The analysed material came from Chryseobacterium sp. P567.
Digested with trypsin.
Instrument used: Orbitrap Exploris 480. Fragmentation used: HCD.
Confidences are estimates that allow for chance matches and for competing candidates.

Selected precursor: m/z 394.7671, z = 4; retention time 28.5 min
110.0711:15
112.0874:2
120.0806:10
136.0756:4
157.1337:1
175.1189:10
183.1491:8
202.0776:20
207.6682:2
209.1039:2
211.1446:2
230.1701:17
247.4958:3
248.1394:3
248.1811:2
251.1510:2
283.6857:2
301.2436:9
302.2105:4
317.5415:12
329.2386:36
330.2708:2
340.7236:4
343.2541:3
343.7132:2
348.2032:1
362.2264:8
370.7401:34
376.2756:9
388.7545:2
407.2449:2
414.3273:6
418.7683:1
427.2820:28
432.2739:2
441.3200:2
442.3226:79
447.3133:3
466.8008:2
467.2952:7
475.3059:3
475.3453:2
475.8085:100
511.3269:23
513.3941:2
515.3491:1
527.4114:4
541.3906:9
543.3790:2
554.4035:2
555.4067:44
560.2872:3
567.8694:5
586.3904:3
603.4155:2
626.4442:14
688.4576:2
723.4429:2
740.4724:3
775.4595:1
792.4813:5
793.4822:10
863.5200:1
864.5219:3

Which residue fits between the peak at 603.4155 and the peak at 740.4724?
Here the gap is 137.0569, a match for histidine (H) with its residue mass of 137.0589.

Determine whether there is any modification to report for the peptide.
Yes, this peptide has a TMT 6/10/11-plex tag on the N-terminus and a TMT 6/10/11-plex tag on K9.

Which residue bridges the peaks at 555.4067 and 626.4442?
Gap: 71.0375 | Match: alanine (A) | Residue mass: 71.0371

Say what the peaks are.
- 175.1189: y(1)+ +R
- 603.4155: y(3)+ +AK(+229.16)
- 302.2105: y(3)++
- 740.4724: y(4)+ +H
- 370.7401: y(4)++
- 247.4958: y(4)+++
- 427.2820: y(5)++ +L
- 475.8085: y(6)++ +P
- 317.5415: y(6)+++
- 511.3269: y(7)++ +A
- 567.8694: y(8)++ +L
- 329.2386: b(1)+ +(+229.16)-V
- 442.3226: b(2)+ +I
- 555.4067: b(3)+ +L
- 626.4442: b(4)+ +A
- 515.3491: y(2)-NH3+
- 586.3904: y(3)-NH3+
- 723.4429: y(4)-NH3+
- 362.2264: y(4)-NH3++
- 418.7683: y(5)-NH3++
- 467.2952: y(6)-NH3++
- 301.2436: a(1)+
- 414.3273: a(2)+
- 527.4114: a(3)+
- 183.1491: int PL-CO
- 209.1039: int HA
- 211.1446: int PL
- 251.1510: int LH
- 348.2032: int PLH
- 110.0711: imm H
- 112.0874: imm R-NH3
- 230.1701: whole tag

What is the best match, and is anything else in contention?
(+229.16)-VILAPLHAK(+229.16)R
Confidence: near certain

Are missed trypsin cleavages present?
The chain stayed uncut after K9, which makes 1.

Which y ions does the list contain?
y1, y3, y4, y5, y6, y7 and y8.

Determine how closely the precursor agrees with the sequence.
The calculated m/z is 394.7670, so the error is +0.2 ppm.